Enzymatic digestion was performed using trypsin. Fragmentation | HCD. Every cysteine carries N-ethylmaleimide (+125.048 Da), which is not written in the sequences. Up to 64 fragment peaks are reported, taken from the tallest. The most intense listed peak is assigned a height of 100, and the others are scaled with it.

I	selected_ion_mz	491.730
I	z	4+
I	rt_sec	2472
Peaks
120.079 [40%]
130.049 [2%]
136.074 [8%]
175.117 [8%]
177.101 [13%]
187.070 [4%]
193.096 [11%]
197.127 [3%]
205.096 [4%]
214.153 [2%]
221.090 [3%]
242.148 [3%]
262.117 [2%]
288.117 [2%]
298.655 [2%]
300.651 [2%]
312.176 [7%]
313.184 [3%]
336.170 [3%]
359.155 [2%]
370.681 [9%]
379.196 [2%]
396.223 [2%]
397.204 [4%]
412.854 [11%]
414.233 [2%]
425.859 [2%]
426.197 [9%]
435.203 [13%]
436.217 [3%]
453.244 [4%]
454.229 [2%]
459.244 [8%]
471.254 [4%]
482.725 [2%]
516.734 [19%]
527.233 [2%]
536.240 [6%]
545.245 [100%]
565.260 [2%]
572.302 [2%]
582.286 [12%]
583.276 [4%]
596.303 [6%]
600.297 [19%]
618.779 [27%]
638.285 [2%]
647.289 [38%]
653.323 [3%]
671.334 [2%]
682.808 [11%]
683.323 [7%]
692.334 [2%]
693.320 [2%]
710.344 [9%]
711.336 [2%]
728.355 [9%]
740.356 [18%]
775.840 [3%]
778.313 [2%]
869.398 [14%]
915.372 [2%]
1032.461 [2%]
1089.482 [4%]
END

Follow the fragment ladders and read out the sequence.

The precursor at m/z 491.730, charge 4+, has a neutral mass of 1962.891 Da.

With water plus a proton (19.018) as the starting point, the y ladder from the C-terminus reads:
y1 175.117: +156.099 = R
y2 312.176: +137.059 = H
y3 459.244: +147.068 = F
y4 596.303: +137.059 = H
y6 740.356: +144.053 = a gap consistent with G + S
y7 869.398: +129.042 = E
y8 1032.461: +163.063 = Y
y9 1089.482: +57.021 = G
From the final y ion to the whole peptide (MH+): 874.42 = an open gap

b series, read from the N-terminus, beginning at a proton (1.007):
b2 242.148: +241.141 = a gap consistent with L/I + Q
b3 313.184: +71.036 = A
b4 414.233: +101.049 = T
b5 471.254: +57.021 = G
b6 600.297: +129.043 = E
b7 671.334: +71.037 = A
b8 728.355: +57.021 = G

Across the two ladders, b 728.355 to the complement of y 1089.482: 147.07 = F

Sequence with mass gaps: <gap 241.141>ATGEAGFGYE<gap 144.053>HFHR.

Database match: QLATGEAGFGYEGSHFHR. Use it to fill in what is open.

QL accounts for the 241.141 gap (calc. 241.143).
GS accounts for the 144.053 gap (calc. 144.053).
Calculated mass 1962.897 Da; observed 1962.891 Da.

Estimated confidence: firm
Assigned peaks: 175.117 [y1], 312.176 [y2], 459.244 [y3], 596.303 [y4], 298.655 [y4^2+], 740.356 [y6], 370.681 [y6^2+], 869.398 [y7], 435.203 [y7^2+], 1032.461 [y8], 516.734 [y8^2+], 1089.482 [y9], 545.245 [y9^2+], 618.779 [y10^2+], 412.854 [y10^3+], 647.289 [y11^2+], 682.808 [y12^2+], 775.840 [y14^2+], 242.148 [b2], 313.184 [b3], 414.233 [b4], 471.254 [b5], 600.297 [b6], 671.334 [b7], 728.355 [b8], 426.197 [y7-H2O^2+], 536.240 [y9-H2O^2+], 638.285 [y11-H2O^2+], 396.223 [b4-H2O], 397.204 [b4-NH3], 453.244 [b5-H2O], 454.229 [b5-NH3], 582.286 [b6-H2O], 583.276 [b6-NH3], 653.323 [b7-H2O], 710.344 [b8-H2O], 214.153 [a2], 572.302 [a6], 177.101 [internal GF-CO], 187.070 [internal GE], 193.096 [internal GY-CO], 205.096 [internal GF], 221.090 [internal GY], 262.117 [internal GFG], 288.117 [internal TGE], 359.155 [internal ATGE], 120.079 [imm. F], 136.074 [imm. Y]